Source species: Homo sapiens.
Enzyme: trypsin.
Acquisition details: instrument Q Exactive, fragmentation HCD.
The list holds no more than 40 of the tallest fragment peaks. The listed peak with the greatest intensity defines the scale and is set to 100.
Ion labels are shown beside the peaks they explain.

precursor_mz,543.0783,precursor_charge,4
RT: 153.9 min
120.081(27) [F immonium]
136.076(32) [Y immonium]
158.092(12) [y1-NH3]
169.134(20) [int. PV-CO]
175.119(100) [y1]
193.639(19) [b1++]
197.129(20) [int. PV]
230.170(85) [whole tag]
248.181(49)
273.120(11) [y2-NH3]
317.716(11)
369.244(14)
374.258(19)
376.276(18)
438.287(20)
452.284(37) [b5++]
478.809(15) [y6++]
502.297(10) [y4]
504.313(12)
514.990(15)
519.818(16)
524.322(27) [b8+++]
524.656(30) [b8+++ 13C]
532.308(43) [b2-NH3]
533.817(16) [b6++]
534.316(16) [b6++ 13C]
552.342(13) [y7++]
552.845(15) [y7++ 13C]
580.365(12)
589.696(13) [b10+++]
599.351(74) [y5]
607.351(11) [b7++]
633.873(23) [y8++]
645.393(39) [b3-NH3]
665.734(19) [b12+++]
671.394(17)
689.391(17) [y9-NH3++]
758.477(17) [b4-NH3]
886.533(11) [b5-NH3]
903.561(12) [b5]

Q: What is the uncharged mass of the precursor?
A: With 1.00728 as the proton mass, (m/z − 1.00728) × 4 = 2168.284 Da.

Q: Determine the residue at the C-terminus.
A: R (arginine).

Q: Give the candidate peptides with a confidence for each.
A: [+229.1629]-RYLLQYFK[+229.1629]PVIDR
P(correct): 0.99

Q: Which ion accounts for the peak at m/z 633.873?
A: The peak at m/z 633.873 is y8++: the last 8 residues (YFKPVIDR), charge 2+.

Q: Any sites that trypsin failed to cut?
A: 1 skipped, after R1.

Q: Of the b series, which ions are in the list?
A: b1, b5, b6, b7, b8, b10 and b12.

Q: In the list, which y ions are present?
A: y1, y4, y5, y6, y7 and y8.